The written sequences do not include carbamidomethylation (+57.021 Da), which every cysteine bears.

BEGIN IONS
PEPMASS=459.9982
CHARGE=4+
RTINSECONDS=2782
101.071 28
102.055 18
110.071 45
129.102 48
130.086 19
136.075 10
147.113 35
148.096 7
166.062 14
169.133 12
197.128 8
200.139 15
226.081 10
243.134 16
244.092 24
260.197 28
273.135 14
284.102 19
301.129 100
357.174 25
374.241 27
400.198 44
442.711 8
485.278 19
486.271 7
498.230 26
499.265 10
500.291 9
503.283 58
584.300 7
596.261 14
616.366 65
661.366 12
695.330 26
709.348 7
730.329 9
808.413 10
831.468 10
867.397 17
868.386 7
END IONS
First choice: YHVVACHQLLLENLK, probability 0.99
Formula: C83H133N23O22S; Precursor error: -4.3 ppm; Explained intensity: 76%; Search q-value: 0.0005; Taxon: Homo sapiens; Residues the ladder does not order: Y1-H2, A5-C6
Annotation: 101.071 (Imm-Q), 102.055 (Imm-E), 110.071 (Imm-H), 129.102 (y1-H2O+), 130.086 (y1-NH3+), 136.075 (Imm-Y), 147.113 (y1+), 226.081 (internal EN-H2O), 243.134 (internal LE), 244.092 (internal EN), 260.197 (y2+), 273.135 (a2+), 301.129 (b2+), 357.174 (internal LEN), 374.241 (y3+), 400.198 (b3+), 498.230 (b8++), 499.265 (b4+), 503.283 (y4+), 616.366 (y5+), 730.329 (b6+), 867.397 (b7+)

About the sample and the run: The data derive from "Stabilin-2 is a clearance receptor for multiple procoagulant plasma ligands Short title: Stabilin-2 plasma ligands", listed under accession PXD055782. The sample comes from Homo sapiens. Recorded for this sample: material: cultured cells incubated with human plasma; treatment: human plasma and biotin (TurboID proximity labeling); extract: streptavidin pull-down of biotinylated proteins. Proteolytic enzyme: trypsin. Instrument: Q Exactive, HCD.